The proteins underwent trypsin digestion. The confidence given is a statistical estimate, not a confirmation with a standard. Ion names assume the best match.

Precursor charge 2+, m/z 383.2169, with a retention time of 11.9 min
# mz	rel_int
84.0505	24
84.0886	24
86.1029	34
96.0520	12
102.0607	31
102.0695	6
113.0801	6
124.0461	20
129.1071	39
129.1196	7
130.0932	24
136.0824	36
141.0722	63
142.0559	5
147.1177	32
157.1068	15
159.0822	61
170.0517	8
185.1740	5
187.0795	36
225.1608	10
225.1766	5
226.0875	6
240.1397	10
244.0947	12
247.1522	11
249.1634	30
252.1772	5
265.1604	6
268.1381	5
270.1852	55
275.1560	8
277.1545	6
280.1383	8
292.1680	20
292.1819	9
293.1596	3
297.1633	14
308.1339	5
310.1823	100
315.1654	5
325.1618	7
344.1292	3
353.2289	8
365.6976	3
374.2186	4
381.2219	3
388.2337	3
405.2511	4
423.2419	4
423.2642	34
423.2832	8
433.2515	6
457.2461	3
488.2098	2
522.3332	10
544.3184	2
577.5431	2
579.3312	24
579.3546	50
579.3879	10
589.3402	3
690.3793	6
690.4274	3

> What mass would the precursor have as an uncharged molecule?
Taking the proton mass 1.00728 off the m/z and then multiplying by 2 gives 764.419 Da.

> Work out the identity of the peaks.
310.18 [y2 +YK], 423.26 [y3 +L], 522.33 [y4 +V], 579.35 [y5 +G], 244.09 [b3 +GEG], 292.17 [y2-H2O], 405.25 [y3-H2O], 226.09 [b3-H2O], 270.19 [int. GVL], 433.25 [int. GVLY]

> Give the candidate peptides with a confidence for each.
GEGVLYK
Confidence: confident

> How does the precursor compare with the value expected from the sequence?
Calculation gives m/z 383.2107, hence an error of +16.2 ppm.

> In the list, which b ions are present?
b3.